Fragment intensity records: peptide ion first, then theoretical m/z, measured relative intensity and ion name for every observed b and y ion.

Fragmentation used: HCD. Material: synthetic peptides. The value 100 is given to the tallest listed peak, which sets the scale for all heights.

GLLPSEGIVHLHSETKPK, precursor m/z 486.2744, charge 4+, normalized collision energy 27
147.113 1 y1
171.113 11 b2
244.166 5 y2
284.197 6 b3
345.195 1 y6^2+
392.556 1 y10^3+
413.725 3 y7^2+
470.267 2 y8^2+
473.308 1 y4
521.283 2 y14^3+
538.796 3 y9^2+
553.634 100 y15^3+
588.330 4 y10^2+
591.328 11 y16^3+
597.324 1 b6
602.351 1 y5
644.872 1 y11^2+
673.383 10 y12^2+
689.383 3 y6
737.904 10 y13^2+
781.420 22 y14^2+
826.442 3 y7
829.947 2 y15^2+
939.526 1 y8
1076.585 1 y9

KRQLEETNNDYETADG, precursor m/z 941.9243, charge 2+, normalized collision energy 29
191.066 24 y2
262.103 9 y3
285.203 7 b2
363.151 17 y4
413.262 8 b3
492.194 8 y5
526.346 13 b4
614.799 76 b10^2+
655.257 10 y6
655.389 24 b5
696.331 33 b11^2+
760.852 100 b12^2+
784.431 26 b6
811.376 85 b13^2+
846.895 59 b14^2+
885.479 12 b7
904.408 89 b15^2+
999.522 17 b8
1113.565 22 b9
1228.592 70 b10
1391.655 21 b11
1520.698 39 b12

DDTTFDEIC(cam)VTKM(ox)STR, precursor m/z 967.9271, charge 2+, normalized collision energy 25
510.234 21 y4
620.805 19 y10^2+
638.329 16 y5
739.377 26 y6
751.853 18 y12^2+
802.376 51 y13^2+
852.900 100 y14^2+
910.414 62 y15^2+
937.379 25 b8
998.476 85 y8
1111.560 48 y9
1240.602 23 y10

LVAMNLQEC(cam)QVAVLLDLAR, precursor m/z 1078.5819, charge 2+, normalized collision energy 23
175.119 12 y1
213.160 6 b2
246.156 15 y2
284.197 21 b3
359.240 16 y3
415.237 9 b4
474.267 44 y4
529.280 15 b5
587.351 40 y5
642.364 23 b6
700.435 100 y6
757.903 4 y13^2+
770.423 17 b7
799.504 32 y7
814.445 1 y14^2+
870.541 59 y8
899.466 16 b8
936.987 18 y16^2+
969.609 22 y9
972.506 36 y17^2+
1022.040 1 y18^2+
1059.496 6 b9
1097.668 17 y10
1187.555 8 b10
1257.698 42 y11
1286.623 20 b11
1357.660 17 b12
1386.741 43 y12
1456.729 21 b13
1514.800 40 y13
1569.813 7 b14
1627.884 9 y14
1682.897 1 b15
1741.927 8 y15

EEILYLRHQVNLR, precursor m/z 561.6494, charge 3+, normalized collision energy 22
175.119 9 y1
259.092 44 b2
372.177 17 b3
461.770 27 y7^2+
485.261 6 b4
501.314 6 y4
518.312 44 y8^2+
591.817 4 b9^2+
599.844 100 y9^2+
629.373 5 y5
656.386 96 y10^2+
712.928 89 y11^2+
777.449 5 y12^2+

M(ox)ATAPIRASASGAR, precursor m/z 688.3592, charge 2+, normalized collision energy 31
175.119 100 y1
219.080 43 b2
320.127 23 b3
493.281 24 y10^2+
528.799 46 y11^2+
614.841 33 y13^2+
619.316 28 y7
1201.599 31 b13

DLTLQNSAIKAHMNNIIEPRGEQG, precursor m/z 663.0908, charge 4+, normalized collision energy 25
204.098 3 y2
229.118 33 b2
322.162 6 y6^2+
330.166 14 b3
551.279 10 b15^3+
571.309 3 b5
588.974 3 b16^3+
643.316 45 y6
693.685 3 y19^3+
712.372 16 b13^2+
736.371 22 y20^3+
769.393 12 b14^2+
772.358 42 y7
774.066 32 y21^3+
807.748 100 y22^3+
816.088 7 b22^3+
826.415 63 b15^2+
858.775 9 b23^3+
882.957 35 b16^2+
885.442 50 y8
939.486 11 y17^2+
939.499 11 b17^2+

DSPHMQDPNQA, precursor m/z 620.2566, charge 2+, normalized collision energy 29
203.066 8 b2
218.114 22 y2
332.156 5 y3
406.156 6 b7^2+
429.209 15 y4
437.178 19 b4
454.682 9 b8^2+
511.703 28 b9^2+
568.218 16 b5
575.733 21 b10^2+
696.277 31 b6
803.335 3 y7
811.304 100 b7
908.357 7 b8
1022.400 17 b9
1037.447 3 y9

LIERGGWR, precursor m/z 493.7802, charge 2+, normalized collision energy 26
175.119 81 y1
227.175 44 b2
316.175 100 y5^2+
380.696 10 y6^2+
475.241 50 y4
512.319 12 b4
626.362 9 b6
812.441 72 b7

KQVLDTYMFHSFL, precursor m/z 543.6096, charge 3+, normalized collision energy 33
132.102 100 y1
257.161 9 b2
279.170 8 y2
292.674 3 b5^2+
343.198 6 b6^2+
356.229 45 b3
366.202 4 y3
391.189 9 y6^2+
469.313 31 b4
472.720 3 y7^2+
503.261 38 y4
584.340 68 b5
632.313 22 b10^2+
650.330 48 y5
675.829 15 b11^2+
685.388 87 b6
781.370 56 y6
848.451 28 b7
944.433 10 y7
979.492 6 b8
1045.481 2 y8
1126.560 12 b9

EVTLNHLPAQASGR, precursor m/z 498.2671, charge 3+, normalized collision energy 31
175.119 70 y1
229.118 9 b2
319.172 21 y3
343.683 17 y7^2+
390.210 50 y4
518.268 45 y5
525.776 22 y10^2+
582.318 15 y11^2+
589.305 20 y6
632.841 41 y12^2+
686.358 100 y7
799.442 15 y8

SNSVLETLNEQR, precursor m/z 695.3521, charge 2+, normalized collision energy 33
175.119 29 y1
202.082 36 b2
289.114 30 b3
303.178 15 y2
388.183 10 b4
546.263 37 y4
659.347 29 y5
760.395 66 y6
844.441 97 b8
889.437 69 y7
1002.521 100 y8
1101.590 19 y9
1188.622 14 y10